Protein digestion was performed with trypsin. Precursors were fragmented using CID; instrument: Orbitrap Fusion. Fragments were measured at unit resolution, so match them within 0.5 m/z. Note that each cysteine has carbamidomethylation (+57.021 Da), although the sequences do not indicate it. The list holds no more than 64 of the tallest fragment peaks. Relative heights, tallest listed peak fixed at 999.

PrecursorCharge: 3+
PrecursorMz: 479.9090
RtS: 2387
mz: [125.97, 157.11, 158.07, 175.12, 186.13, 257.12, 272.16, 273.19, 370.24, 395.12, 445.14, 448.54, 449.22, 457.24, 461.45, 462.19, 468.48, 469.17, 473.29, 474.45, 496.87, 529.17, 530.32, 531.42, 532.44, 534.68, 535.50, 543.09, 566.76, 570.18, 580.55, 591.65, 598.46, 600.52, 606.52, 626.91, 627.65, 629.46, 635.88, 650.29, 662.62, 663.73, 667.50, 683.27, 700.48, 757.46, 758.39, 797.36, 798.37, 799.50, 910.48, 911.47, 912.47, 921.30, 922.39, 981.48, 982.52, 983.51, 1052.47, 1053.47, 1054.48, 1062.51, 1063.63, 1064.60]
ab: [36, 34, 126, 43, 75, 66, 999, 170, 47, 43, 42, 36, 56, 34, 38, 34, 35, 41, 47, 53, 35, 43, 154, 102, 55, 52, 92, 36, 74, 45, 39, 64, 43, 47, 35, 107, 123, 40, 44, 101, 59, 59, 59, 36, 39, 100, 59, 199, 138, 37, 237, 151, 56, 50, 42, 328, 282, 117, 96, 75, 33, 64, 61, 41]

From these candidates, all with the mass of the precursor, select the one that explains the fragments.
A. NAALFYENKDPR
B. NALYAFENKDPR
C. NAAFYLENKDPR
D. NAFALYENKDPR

The answer is A. Totals of matched b and y ions: 13 for A, 9 for B, 9 for C and 9 for D.

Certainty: 99%
Ions assigned: 272.16 -> y2+, 158.07 -> a2+ or y1-NH3+, 626.91 -> y10++, 186.13 -> b2+, 257.12 -> b3+, 921.30 -> y7+, 175.12 -> y1+, 629.46 -> y5+, 461.45 -> y7++, 462.19 -> b8++, 157.11 -> y1-H2O+